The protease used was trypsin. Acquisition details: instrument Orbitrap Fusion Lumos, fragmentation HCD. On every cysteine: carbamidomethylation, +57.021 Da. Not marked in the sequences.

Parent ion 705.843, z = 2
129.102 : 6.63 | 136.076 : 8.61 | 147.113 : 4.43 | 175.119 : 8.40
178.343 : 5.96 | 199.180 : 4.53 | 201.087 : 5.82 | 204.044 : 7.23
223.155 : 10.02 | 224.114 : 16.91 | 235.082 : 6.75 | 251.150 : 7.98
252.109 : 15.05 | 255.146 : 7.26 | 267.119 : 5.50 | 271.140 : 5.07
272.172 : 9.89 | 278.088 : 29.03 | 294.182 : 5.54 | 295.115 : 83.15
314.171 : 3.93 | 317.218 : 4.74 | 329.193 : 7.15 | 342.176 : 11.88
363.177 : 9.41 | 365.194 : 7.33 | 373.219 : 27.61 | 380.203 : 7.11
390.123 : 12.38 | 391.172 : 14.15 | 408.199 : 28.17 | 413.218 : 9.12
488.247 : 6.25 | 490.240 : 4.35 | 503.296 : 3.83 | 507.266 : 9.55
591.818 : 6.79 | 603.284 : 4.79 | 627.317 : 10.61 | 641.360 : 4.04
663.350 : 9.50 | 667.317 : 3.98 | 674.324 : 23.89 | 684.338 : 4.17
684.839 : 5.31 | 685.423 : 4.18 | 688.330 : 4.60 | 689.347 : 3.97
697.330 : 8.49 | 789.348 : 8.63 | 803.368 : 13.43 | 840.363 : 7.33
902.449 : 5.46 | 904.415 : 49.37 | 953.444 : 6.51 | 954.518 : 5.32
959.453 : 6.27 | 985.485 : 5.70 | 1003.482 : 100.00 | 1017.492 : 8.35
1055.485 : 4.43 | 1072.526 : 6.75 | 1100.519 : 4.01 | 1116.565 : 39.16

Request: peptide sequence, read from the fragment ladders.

Precursor m/z 705.843 at 2+ works out to 1409.671 Da neutral mass.

y series, reading in from the C-terminus, initial value water plus a proton (19.018):
y1 175.119: +156.101 = R
y2 272.172: +97.053 = P
y3 373.219: +101.047 = T
y4 488.247: +115.028 = D
y5 674.324: +186.077 = W
y6 803.368: +129.044 = E
y7 904.415: +101.047 = T
y8 1003.482: +99.067 = V
y9 1116.565: +113.083 = L/I
Last y ion to whole peptide (MH+): 294.11 = possibly F + M(+15.99), or M + Y (order not shown)

b ladder as read from the N-terminus, with a proton (1.007) as the base:
b2 295.115: +294.108 = possibly F + M(+15.99), or M + Y (order not shown)
b3 408.199: +113.084 = L/I
b4 507.266: +99.067 = V

Combined: <gap 294.108>LVTEWDTPR. These steps give only the mass of each gap. I and L are not distinguished.

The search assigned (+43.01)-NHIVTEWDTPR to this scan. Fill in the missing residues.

Gap 294.108 -> (+43.01)-NH (294.108)
Peptide mass: 1409.669 Da (calculated).

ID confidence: 90%
Labelled peaks: 1003.482 is y8; 295.115 is b2; 904.415 is y7; 1116.565 is y9; 278.088 is b2-NH3; 408.199 is b3; 373.219 is y3; 674.324 is y5; 391.172 is b3-NH3; 803.368 is y6; 627.317 is y10^2; 223.155 is int(HI-CO); 272.172 is y2; 507.266 is b4; 697.330 is p-NH3^2; 175.119 is y1; 251.150 is int(HI); 255.146 is y2-NH3; 380.203 is a3; 488.247 is y4; 267.119 is a2; 490.240 is b4-NH3